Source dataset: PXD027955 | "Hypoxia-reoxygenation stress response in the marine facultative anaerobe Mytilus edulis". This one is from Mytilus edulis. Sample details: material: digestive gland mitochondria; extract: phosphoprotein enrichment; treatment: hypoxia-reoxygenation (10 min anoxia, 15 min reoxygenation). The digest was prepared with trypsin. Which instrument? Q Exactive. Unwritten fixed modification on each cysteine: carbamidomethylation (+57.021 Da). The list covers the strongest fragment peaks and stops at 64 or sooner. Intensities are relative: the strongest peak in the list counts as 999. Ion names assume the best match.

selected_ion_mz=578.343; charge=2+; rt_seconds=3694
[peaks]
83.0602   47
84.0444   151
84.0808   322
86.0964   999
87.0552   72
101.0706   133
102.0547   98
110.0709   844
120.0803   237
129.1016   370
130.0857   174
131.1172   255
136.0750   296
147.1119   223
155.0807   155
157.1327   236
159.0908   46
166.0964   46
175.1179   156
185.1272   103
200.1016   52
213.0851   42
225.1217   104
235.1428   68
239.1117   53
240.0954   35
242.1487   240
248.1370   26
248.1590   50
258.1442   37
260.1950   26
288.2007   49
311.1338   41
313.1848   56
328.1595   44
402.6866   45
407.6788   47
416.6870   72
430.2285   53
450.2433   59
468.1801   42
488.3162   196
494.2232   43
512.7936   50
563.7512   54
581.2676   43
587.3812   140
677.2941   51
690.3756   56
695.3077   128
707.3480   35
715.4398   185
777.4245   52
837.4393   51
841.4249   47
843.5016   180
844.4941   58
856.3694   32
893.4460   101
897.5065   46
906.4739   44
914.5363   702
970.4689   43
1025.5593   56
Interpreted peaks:
175.1179: y1+ +R
288.2007: y2+ +L
488.3162: y4+ +SI
587.3812: y5+ +V
715.4398: y6+ +Q
843.5016: y7+ +Q
914.5363: y8+ +A
242.1487: b2+ +LQ
313.1848: b3+ +A
897.5065: y8-NH3+
1025.5593: y9-NH3+
512.7936: y9-H2O++
225.1217: b2-NH3+
328.1595: int QAQ
84.0444: immonium Q-NH3
86.0964: immonium L/I
101.0706: immonium Q
Peptide call: LQAQQVSILR
Match confidence: 0.99
Modifications: none; Bond coverage: 7 of 9; Protein match: TMEM33 (MEDL_62230, A0A8S3UWX8); Protein positions: 171-180; Species: Mytilus edulis; Order not shown by the fragments: L1-Q2, S7-I8